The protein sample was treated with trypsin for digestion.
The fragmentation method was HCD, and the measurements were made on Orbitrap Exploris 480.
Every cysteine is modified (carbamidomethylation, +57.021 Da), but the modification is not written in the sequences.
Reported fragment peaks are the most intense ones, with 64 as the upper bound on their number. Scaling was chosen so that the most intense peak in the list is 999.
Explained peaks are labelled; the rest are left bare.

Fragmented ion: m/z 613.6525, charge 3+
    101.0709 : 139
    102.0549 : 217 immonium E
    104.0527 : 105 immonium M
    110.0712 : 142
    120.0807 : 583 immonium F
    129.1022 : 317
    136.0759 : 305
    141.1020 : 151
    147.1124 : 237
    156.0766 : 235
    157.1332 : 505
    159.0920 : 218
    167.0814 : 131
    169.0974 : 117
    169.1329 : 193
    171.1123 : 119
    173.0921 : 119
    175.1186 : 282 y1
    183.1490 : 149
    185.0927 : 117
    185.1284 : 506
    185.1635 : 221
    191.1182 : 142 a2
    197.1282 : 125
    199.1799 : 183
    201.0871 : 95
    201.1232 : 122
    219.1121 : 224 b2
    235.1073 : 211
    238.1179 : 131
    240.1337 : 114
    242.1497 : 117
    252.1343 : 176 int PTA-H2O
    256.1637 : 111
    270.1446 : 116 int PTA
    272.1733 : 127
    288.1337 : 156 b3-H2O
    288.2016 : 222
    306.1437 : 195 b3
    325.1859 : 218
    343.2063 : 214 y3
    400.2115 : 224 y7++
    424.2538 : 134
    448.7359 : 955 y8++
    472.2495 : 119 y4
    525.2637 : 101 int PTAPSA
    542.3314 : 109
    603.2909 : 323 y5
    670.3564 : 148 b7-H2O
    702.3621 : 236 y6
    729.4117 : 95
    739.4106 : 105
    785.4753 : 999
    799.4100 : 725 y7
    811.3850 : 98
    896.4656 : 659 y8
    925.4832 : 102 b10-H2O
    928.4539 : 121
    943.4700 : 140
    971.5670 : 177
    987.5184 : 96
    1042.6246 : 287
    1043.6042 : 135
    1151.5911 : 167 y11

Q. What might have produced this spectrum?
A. FASLPTAPSAPPVMEPAR
Probability: 99%

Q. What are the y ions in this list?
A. y1, y3, y4, y5, y6, y7, y8 and y11.

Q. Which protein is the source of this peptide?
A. Peptidase (RL1061, Q1MKE7, Rhizobium johnstonii), residues 206 to 223 (not unique: other genes encoding it, 8).